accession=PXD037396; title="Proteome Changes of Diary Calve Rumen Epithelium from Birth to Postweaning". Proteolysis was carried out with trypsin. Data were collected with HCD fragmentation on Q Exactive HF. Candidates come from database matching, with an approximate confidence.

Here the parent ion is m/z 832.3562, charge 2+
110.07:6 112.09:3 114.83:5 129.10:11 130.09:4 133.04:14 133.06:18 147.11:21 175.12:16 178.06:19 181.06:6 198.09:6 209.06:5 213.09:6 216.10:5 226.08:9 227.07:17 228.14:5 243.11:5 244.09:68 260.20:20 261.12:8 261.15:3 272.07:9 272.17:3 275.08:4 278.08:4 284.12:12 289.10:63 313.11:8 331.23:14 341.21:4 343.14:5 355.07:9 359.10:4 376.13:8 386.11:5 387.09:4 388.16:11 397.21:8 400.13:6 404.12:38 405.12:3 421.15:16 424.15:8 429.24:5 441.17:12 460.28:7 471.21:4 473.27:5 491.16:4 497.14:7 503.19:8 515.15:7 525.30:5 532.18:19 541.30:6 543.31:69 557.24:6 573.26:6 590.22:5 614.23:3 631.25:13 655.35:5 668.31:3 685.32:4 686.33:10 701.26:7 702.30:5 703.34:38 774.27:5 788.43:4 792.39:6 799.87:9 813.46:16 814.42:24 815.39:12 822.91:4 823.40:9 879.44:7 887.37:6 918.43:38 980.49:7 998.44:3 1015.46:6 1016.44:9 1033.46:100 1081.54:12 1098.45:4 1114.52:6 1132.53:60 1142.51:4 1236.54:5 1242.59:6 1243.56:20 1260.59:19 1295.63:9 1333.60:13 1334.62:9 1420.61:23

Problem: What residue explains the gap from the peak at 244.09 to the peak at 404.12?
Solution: The two peaks differ by 160.03; this matches cysteine (C) with carbamidomethylation, residue mass 160.03.

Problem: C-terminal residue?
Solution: It is lysine (K).

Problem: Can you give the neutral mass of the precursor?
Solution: 1662.698 Da, which is the difference m/z − 1.00728 multiplied by 2.

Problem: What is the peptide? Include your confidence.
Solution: DQC[+57.0215]QVDSQC[+57.0215]PDALK
How sure: 0.99
Alternatives: none

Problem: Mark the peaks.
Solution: 1033.46 -> y9, 543.31 -> y5, 244.09 -> b2, 289.10 -> internal QC[+57.0215], 1132.53 -> y10, 703.34 -> y6, 918.43 -> y8, 404.12 -> b3, 1420.61 -> y12, 147.11 -> y1, 260.20 -> y2, 1243.56 -> y11-NH3, 532.18 -> b4, 1260.59 -> y11, 227.07 -> b2-NH3, 133.04 -> imm(C(cam)), 331.23 -> y3, 631.25 -> b5, 284.12 -> internal PDA, 129.10 -> y1-H2O, 388.16 -> internal C[+57.0215]QV, 1016.44 -> y9-NH3, 226.08 -> b2-H2O, 376.13 -> a3, 503.19 -> internal C[+57.0215]QVD, 397.21 -> internal PDAL, 515.15 -> b4-NH3, 1242.59 -> y11-H2O, 213.09 -> internal PD, 1114.52 -> y10-H2O, 216.10 -> a2, 228.14 -> internal QV, 702.30 -> y12-NH3++, 525.30 -> y5-H2O, 386.11 -> b3-H2O, 130.09 -> y1-NH3, 387.09 -> b3-NH3, 491.16 -> internal DSQC[+57.0215], 614.23 -> b5-NH3

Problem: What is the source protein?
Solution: WAP four-disulfide core domain protein 2 (WFDC2, G3MX65), residues 140 to 153.

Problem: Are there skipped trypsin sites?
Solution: The peptide contains none.